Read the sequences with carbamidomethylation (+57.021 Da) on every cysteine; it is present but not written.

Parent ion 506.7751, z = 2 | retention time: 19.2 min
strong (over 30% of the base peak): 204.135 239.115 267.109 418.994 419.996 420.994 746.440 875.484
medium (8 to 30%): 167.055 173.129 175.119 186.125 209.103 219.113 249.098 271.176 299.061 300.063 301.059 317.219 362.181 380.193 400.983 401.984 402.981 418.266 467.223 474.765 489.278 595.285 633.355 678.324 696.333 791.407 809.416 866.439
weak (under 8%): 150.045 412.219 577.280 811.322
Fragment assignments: y2-H2O+ (186.125); y2+ (204.135); a2+ (239.115); b2-H2O+ (249.098); b2+ (267.109); y3+ (317.219); b3-H2O+ (362.181); b3+ (380.193); y4+ (418.266); b4+ (467.223); b5+ (595.285); y6+ (633.355); b6-H2O+ (678.324); b6+ (696.333); y7+ (746.440); b7-H2O+ (791.407); b7+ (809.416); b8+ (866.439); y8+ (875.484)
Best match: HELSQTLGK
Posterior probability: 99%
Elemental formula: C43H73N13O15 | Precursor error: +0.7 ppm | Explained intensity: 52% | Bond coverage: 8 of 8 | Species: Aquifex aeolicus | Neutral mass: 1011.536 Da | Residues the ladder does not order: none

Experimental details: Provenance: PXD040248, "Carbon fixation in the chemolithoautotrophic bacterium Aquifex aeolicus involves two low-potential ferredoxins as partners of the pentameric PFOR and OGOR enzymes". The specimen is from Aquifex aeolicus. Conditions of this sample: strain: VF5; material: cells; medium: SME mineral medium with thiosulfate under H2/CO2; time: late exponential phase; extract: total protein extract (5% SDS), S-Trap digestion. Enzymatic digestion was performed using trypsin. Data were collected with HCD fragmentation on Q Exactive.